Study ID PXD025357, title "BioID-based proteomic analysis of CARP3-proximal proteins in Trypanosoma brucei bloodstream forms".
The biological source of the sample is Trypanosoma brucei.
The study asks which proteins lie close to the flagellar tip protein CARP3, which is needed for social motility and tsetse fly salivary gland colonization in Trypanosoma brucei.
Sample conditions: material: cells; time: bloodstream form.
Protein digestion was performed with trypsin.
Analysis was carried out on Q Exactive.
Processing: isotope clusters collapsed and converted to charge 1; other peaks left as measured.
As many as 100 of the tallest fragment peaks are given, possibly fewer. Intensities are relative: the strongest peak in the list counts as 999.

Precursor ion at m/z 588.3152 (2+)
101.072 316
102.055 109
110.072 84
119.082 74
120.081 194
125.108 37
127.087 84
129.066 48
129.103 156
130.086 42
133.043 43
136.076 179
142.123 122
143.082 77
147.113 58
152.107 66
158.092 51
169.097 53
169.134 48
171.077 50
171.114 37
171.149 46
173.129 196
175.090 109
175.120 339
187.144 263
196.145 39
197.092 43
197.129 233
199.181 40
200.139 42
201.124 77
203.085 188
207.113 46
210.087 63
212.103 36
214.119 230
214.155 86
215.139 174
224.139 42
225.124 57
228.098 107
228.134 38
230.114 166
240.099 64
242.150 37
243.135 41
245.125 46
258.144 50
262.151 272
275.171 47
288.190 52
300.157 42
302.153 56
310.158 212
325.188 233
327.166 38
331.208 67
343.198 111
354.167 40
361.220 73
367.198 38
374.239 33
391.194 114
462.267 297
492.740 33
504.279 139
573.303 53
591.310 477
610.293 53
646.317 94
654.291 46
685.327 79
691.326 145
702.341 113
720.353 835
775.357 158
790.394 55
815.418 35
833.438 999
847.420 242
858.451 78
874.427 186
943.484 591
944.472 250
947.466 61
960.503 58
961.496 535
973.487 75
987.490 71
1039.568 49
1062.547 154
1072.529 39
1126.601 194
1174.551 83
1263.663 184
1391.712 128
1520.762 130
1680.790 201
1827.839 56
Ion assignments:
m/z 175.120: y1 +R
m/z 262.151: y2 +S
m/z 361.220: y3 +V
m/z 462.267: y4 +T
m/z 591.310: y5 +E
m/z 720.353: y6 +E
m/z 833.438: y7 +L
m/z 961.496: y8 +Q
m/z 1062.547: y9 +T
m/z 215.139: b2 +LT
m/z 343.198: b3 +Q
m/z 815.418: b7
m/z 158.092: y1-NH3
m/z 245.125: y2-NH3
m/z 573.303: y5-H2O
m/z 702.341: y6-H2O
m/z 943.484: y8-H2O
m/z 944.472: y8-NH3
m/z 197.129: b2-H2O
m/z 325.188: b3-H2O
m/z 187.144: a2
m/z 173.129: TV-CO internal
m/z 201.124: TV internal
m/z 212.103: TQ-H2O internal
m/z 214.155: QL-CO internal
m/z 225.124: LE-H2O internal
m/z 230.114: TQ internal
m/z 242.150: QL internal
m/z 243.135: LE internal
m/z 101.072: Imm-Q
m/z 102.055: Imm-E
Proposed peptide: LTQLEETVSR 99%
Calculated mass: 1174.6194 Da | Matched intensity: 55% | Bond coverage: 9 of 9 | Protein: NUP-1 protein, putative (28H13.465, Q586V1) | Organism: Trypanosoma brucei | Precursor neutral mass: 1174.616 Da | Order not fixed by the main ion series: none